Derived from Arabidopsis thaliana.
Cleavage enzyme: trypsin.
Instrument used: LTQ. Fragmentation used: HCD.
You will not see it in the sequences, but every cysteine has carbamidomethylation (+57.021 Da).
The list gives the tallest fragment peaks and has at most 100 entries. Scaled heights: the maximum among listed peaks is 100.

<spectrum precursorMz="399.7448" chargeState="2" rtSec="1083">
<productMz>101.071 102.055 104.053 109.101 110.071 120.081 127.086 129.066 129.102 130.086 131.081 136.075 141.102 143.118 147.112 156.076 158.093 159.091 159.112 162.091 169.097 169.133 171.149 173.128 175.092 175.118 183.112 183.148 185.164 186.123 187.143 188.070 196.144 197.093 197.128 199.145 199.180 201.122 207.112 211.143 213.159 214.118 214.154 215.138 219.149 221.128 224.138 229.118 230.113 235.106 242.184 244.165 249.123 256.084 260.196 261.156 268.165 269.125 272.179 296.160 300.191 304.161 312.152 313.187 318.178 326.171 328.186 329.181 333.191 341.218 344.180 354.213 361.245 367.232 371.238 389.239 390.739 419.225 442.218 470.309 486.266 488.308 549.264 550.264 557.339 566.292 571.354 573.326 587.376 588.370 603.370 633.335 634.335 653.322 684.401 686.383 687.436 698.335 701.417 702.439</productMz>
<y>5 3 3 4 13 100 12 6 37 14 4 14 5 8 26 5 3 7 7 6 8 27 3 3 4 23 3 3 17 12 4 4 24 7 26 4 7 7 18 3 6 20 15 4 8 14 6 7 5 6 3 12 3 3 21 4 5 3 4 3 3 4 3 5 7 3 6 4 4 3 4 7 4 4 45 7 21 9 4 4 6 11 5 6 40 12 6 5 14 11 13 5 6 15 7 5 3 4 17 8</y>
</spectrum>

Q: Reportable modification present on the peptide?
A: No, none.

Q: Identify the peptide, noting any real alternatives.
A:
1. QISVPVR | 95%

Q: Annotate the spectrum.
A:
371.238  y3
557.339  y5
175.118  y1
390.739  prec-H2O^2
214.154  a2
354.213  y3-NH3
224.138  b2-H2O
101.071  a1
470.309  y4
329.181  b3
312.152  b3-NH3
158.093  y1-NH3

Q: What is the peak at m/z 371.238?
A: The peak at m/z 371.238 is y3: the last 3 residues (PVR), charge 1+.

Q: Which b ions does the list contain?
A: b3.